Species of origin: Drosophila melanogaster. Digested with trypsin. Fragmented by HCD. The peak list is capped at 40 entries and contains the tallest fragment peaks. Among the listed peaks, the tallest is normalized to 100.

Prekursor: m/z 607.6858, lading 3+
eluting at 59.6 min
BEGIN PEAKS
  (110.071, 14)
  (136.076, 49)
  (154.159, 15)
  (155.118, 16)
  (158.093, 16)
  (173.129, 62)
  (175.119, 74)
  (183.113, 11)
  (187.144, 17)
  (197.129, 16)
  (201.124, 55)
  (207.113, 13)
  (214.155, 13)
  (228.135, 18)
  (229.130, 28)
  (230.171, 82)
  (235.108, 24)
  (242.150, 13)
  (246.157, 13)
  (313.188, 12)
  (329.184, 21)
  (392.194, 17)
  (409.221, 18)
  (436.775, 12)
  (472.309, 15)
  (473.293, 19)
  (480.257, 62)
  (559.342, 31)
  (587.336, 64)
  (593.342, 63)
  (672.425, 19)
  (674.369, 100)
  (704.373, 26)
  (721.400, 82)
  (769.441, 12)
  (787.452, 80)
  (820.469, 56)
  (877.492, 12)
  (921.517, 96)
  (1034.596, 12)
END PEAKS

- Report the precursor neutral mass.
  That works out to 1820.036 Da: (m/z − 1.00728) × 3.

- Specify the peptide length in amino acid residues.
  Residues: 14.

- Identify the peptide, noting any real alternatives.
  - LSNK(tmt)DITVQIAYAR, probability 0.99

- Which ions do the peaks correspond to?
    136.076 imm Y
  158.093 y1-NH3
  173.129 a2
  175.119 y1
  183.113 b2-H2O
  201.124 b2
  207.113 internal AY-CO
  214.155 internal QI-CO
  228.135 internal VQ
  229.130 y2-NH3
  230.171 tag ion
  235.108 internal AY
  242.150 internal QI
  246.157 y2
  313.188 internal QIA
  329.184 internal TVQ
  392.194 y3-NH3
  409.221 y3
  472.309 internal NK(tmt)
  473.293 internal K(tmt)D
  480.257 y4
  559.342 internal SNK(tmt)
  587.336 internal NK(tmt)D
  593.342 y5
  672.425 b4
  674.369 internal SNK(tmt)D
  704.373 y6-NH3
  721.400 y6
  769.441 b5-H2O
  787.452 b5
  820.469 y7
  921.517 y8
  1034.596 y9

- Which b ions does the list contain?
  b2, b4 and b5.

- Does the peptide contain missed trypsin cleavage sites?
  Yes, 1; the enzyme did not cut after K4.

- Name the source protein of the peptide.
  Large ribosomal subunit protein uL18 (RpL5, Q9W5R8), residues 55 to 68 (not unique: other genes encoding it, 1).